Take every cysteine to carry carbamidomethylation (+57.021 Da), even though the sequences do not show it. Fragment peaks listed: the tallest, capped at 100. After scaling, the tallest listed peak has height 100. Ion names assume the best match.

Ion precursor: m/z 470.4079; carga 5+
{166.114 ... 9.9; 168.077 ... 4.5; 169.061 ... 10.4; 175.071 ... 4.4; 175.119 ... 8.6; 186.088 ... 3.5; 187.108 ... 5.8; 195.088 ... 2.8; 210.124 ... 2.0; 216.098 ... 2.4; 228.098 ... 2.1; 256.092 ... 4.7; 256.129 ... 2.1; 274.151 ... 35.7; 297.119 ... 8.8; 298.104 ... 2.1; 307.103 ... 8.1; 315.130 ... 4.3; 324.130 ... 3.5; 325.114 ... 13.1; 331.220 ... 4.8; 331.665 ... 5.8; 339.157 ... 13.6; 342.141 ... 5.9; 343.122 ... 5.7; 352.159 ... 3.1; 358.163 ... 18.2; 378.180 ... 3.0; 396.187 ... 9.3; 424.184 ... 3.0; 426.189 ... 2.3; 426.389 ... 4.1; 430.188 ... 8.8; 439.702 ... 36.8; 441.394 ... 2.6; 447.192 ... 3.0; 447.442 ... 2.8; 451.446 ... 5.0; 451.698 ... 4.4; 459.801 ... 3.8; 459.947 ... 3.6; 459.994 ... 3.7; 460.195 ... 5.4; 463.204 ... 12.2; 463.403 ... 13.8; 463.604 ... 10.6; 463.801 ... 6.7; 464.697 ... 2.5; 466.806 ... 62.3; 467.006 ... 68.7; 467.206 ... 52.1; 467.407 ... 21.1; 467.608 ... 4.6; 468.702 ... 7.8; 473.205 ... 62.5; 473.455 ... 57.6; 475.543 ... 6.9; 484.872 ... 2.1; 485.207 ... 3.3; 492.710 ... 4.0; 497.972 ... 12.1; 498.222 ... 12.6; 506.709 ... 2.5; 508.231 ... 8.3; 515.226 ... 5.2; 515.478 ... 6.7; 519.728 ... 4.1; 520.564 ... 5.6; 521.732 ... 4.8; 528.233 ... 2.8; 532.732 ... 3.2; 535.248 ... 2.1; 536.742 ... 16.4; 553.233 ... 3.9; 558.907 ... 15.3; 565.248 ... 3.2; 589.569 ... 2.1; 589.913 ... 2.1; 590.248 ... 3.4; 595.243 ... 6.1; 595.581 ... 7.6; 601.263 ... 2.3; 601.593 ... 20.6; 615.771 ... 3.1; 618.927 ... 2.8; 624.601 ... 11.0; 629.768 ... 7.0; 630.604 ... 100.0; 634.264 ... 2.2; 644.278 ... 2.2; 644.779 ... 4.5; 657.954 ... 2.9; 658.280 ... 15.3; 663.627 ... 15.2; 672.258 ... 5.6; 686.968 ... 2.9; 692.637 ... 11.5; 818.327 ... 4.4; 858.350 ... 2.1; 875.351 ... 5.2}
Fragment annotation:
- 175.119: y1
- 331.220: y2
- 166.114: y2^2
- 274.151: y4^2
- 331.665: y5^2
- 396.187: y6^2
- 439.702: y7^2
- 508.231: y8^2
- 339.157: y8^3
- 536.742: y9^2
- 358.163: y9^3
- 601.263: y10^2
- 644.779: y11^2
- 430.188: y11^3
- 520.564: y13^3
- 558.907: y14^3
- 601.593: y15^3
- 630.604: y16^3
- 663.627: y17^3
- 692.637: y18^3
- 186.088: b2
- 168.077: b2-18
- 169.061: b2-17
- 256.092: b3-17
- 342.141: b4-18
- 343.122: b4-17
- 521.732: b10-18^2
- 565.248: b11-18^2
- 629.768: b12-18^2
- 658.280: b13-18^2
- 466.806: p-18^5
- 467.006: p-17^5
- 175.071: internal SS
- 187.108: internal SV
- 195.088: internal GH
- 216.098: internal SQ
- 324.130: internal EGH
- 467.206: p-17^5 M+1
- 467.407: p-17^5 M+2
- 467.608: p-17^5 M+3
Best match: QGSSVSQDRDSEGHSEDSERR - 0.99
PTMs: none | Protein: Filaggrin (FLG, P20930) | Location: 1590-1610 | Taxon: Homo sapiens | Order taken from the database: Q1-G2, R9-D10, S18-E19

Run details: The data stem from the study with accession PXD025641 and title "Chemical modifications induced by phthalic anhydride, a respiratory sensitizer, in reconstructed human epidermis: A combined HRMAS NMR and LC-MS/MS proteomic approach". Taxonomy: Homo sapiens. Recorded for this sample: material: reconstructed human epidermis. Proteolysis was carried out with trypsin. Analysis was carried out on Q Exactive HF.